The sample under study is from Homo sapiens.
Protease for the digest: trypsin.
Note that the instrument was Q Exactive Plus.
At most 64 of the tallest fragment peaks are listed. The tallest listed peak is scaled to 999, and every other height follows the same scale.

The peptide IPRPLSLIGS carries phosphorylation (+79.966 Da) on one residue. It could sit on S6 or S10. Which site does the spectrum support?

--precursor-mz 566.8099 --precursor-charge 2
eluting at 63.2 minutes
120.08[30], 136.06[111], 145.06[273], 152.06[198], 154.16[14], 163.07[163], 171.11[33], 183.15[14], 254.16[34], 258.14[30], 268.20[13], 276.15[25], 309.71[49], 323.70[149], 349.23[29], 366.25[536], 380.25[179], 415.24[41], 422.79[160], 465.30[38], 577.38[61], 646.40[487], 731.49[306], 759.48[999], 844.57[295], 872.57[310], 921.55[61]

S6 fits y2+ at 163.07 and y3+ at 276.15; the alternative, S10, fails to. The position is S6, as in IPRPLS(ph)LIGS.

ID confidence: almost certain
Fragment matches: 759.48 b7-H3PO4+, 646.40 b6-H3PO4+, 872.57 b8-H3PO4+, 145.06 y2-H2O+, 380.25 b7-H3PO4++, 163.07 y2+, 323.70 b6-H3PO4++, 577.38 b5+, 921.55 y9-H3PO4+, 465.30 b9-H3PO4++, 254.16 internal PR, 171.11 internal IG, 258.14 y3-H2O+, 349.23 b3-H2O+, 276.15 y3+, 183.15 a2+